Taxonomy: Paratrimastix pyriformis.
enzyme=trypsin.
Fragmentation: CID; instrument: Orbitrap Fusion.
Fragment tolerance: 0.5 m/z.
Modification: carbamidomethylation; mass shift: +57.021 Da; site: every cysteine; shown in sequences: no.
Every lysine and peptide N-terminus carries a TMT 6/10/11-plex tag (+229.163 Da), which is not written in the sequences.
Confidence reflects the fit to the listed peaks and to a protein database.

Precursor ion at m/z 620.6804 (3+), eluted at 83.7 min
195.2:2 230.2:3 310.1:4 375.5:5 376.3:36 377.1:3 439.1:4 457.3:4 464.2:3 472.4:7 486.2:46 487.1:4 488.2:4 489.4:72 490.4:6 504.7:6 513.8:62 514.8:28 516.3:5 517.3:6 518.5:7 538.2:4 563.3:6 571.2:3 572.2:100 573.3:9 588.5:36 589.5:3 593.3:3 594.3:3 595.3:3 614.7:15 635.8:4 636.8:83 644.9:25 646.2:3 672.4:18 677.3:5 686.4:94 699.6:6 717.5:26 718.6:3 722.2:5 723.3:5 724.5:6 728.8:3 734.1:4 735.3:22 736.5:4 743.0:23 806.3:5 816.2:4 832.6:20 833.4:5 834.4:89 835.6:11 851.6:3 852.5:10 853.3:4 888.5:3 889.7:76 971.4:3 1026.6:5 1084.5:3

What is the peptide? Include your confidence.
  NIDYVHGDEVIK (99%)

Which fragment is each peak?
y1 (376.3), y1 M+1 (377.1), b2 (457.3), y2-NH3 (472.4), b6^2+ (486.2), y2 (489.4), y2 M+1 (490.4), y7^2+ (513.8), b3 or b8^2+ (572.2), y3 (588.5), y3 M+1 (589.5), precursor-H2O^3+ (614.7), b9^2+ (636.8), y9^2+ (644.9), b10^2+ (686.4), y4-H2O (699.6), y4 (717.5), y4 M+1 (718.6), b4 (735.3), b4 M+1 (736.5), b11^2+ (743.0), y5 (832.6), y5 M+1 (833.4), b5 (834.4), b5 M+1 (835.6), y6 (889.7), b6 (971.4), y7 (1026.6)

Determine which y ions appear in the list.
y1, y2, y3, y4, y5, y6, y7 and y9.

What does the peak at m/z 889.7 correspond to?
The peak at m/z 889.7 belongs to y6, i.e. the last 6 residues (GDEVIK), charge 1+.

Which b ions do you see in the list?
b2, b4, b5, b6, b9, b10 and b11.